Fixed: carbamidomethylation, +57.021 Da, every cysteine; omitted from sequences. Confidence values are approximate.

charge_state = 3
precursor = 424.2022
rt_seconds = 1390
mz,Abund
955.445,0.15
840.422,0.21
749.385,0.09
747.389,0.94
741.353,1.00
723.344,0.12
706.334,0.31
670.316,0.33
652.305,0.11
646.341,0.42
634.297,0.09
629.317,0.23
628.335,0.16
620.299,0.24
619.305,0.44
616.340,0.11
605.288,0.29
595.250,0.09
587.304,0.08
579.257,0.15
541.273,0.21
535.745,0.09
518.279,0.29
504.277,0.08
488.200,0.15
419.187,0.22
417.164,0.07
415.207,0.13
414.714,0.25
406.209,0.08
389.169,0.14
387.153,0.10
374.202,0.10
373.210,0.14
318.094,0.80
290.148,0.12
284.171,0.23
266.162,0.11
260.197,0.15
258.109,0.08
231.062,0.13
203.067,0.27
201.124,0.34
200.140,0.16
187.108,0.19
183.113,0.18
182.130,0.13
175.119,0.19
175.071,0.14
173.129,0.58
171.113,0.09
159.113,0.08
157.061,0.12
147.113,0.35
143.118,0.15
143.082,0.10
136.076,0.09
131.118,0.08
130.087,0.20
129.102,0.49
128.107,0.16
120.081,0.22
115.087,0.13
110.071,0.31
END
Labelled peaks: 147.11 [y1]; 284.17 [y2]; 541.27 [y4]; 670.32 [y5]; 741.35 [y6]; 840.42 [y7]; 955.45 [y8]; 535.75 [y9(2+)]; 579.26 [y10(2+)]; 201.12 [b2]; 129.10 [y1-H2O]; 130.09 [y1-NH3]; 266.16 [y2-H2O]; 652.31 [y5-H2O]; 723.34 [y6-H2O]; 183.11 [b2-H2O]; 173.13 [a2]; 318.09 [SDD internal]; 387.15 [EEQ internal]; 417.16 [SDDV internal]; 110.07 [imm(H)]
Putative peptide: LSDDVAEEQHK, probability 0.99
PTMs: none | Calculated monoisotopic mass: 1269.5837 Da | Precursor error: +0.8 ppm | Explained intensity: 44% | Source protein: NAD(P)H dehydrogenase [quinone] 1 (nqo1, A0A2R8PW65) | Protein positions: 81-91 | Species: Danio rerio | Observed mass: 1269.585 Da | Order taken from the database: E8-Q9

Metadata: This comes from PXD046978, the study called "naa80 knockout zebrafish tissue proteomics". organism=Danio rerio. Sample conditions: material: gut; genotype: wild type. Protein cleavage by trypsin. How were the spectra acquired? On Orbitrap Exploris 480, using HCD.